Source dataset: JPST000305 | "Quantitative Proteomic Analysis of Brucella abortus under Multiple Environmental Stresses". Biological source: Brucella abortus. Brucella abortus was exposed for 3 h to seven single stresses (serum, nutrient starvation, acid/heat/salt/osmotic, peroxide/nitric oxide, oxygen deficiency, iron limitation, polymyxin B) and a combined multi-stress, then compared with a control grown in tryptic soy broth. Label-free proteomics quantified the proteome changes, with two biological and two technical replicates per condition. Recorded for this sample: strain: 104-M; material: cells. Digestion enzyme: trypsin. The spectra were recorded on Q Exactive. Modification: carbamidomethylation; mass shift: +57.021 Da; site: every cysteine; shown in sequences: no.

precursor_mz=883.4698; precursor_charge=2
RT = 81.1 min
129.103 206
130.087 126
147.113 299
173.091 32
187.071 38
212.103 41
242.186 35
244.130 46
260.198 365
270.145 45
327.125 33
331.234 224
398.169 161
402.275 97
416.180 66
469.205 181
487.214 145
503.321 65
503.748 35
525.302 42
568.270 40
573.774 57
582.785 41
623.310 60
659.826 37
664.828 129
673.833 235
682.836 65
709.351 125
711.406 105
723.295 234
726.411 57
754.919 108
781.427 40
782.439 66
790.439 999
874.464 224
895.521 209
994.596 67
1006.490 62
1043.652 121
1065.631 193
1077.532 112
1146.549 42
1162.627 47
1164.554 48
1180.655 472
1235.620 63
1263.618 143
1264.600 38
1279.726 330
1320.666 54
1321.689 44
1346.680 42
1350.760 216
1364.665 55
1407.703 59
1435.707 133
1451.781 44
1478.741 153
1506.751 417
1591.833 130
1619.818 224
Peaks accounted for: y1 +K (147.113); y2 +L (260.198); y3 +A (331.234); y4 +A (402.275); y5 +T (503.321); y11 (1043.652); y12 +D(+21.98) (1180.655); y13 +V (1279.726); y14 +A (1350.760); y15(2+) +T (726.411); y16(2+) +G (754.919); y17(2+) +A (790.439); b2 +AD (187.071); b5 +AGT (416.180); b6 +A (487.214); b8 +VD(+21.98) (723.295); b11 +AVL (1006.490); b12 +A (1077.532); b13 +S (1164.554); b14 +V (1263.618); b15 +T (1364.665); b16 +A (1435.707); b17 +A (1506.751); b18 +L (1619.818); y1-H2O (129.103); y1-NH3 (130.087); y2-H2O (242.186); y12-H2O (1162.627); y17-H2O(2+) (781.427); b5-H2O (398.169); b6-H2O (469.205); b7-H2O (568.270); b13-H2O (1146.549); b15-H2O (1346.680); a14 (1235.620); a17 (1478.741); a18 (1591.833); p-H2O(2+) (874.464); TA internal (173.091); TAA internal (244.130)
Match: ADAGTAVDAVLASVTAALK + a sodium ion in place of a proton (+21.982 Da) (site open)
ID confidence: 0.90
Runners-up: -
Species: Brucella abortus